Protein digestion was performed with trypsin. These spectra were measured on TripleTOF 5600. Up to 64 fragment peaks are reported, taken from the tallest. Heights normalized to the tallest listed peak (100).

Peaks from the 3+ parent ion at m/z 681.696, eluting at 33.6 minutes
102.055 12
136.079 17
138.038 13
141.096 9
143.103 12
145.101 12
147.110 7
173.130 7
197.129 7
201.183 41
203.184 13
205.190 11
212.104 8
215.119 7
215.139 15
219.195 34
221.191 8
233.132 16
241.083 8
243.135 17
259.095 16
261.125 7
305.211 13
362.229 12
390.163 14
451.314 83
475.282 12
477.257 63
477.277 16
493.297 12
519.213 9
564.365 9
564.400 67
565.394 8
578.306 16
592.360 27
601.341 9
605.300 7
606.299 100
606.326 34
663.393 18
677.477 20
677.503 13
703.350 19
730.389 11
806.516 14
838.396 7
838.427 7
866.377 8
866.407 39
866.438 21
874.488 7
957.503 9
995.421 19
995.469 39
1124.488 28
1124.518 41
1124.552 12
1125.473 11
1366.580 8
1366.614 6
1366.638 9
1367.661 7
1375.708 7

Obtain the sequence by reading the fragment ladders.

A precursor at m/z 681.696 with charge 3+ means a neutral mass of 2042.066 Da.

y series, C-terminal residue first, counted from water plus a proton (19.018):
y1 451.314: +432.296 = K(+304.21)
y2 564.400: +113.086 = L/I
y3 677.477: +113.077 = L/I
y4 806.516: +129.039 = E
Delta mass, final y ion to intact peptide (MH+): 1236.56 = a stretch of undetermined residues

b series, read from the N-terminus, starting from a proton (1.007):
b1 362.229: +361.222 = G with the terminal +304.21
b2 477.257: +115.028 = D
b3 606.299: +129.042 = E
b4 703.350: +97.051 = P
b5 866.407: +163.057 = Y
b6 995.469: +129.062 = E
b7 1124.518: +129.049 = E
b9 1366.638: +242.120 = tentatively E + L/I, or N + Q, order unknown
The last b ion falls 658.42 short of MH+ minus water, which corresponds to a stretch of undetermined residues

Across the two ladders, b 1124.518 to the complement of y 806.516: 113.05 = L/I

The matched peptide reads (itraq8)-GDEPYEELEILK(itraq8) and has a calculated mass of 2042.103 Da. The steps do not tell L from I, so the letters chosen there are not shown by the ladders.

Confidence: 0.99
Peaks accounted for: {"y1": 451.31, "y2": 564.40, "y3": 677.48, "y4": 806.52, "b1": 362.23, "b2": 477.26, "b3": 606.30, "b4": 703.35, "b5": 866.41, "b6": 995.47, "b7": 1124.52, "b9": 1366.64, "a3": 578.31, "internal-EPY": 390.16, "imm E": 102.06, "cleaved tag": 305.21}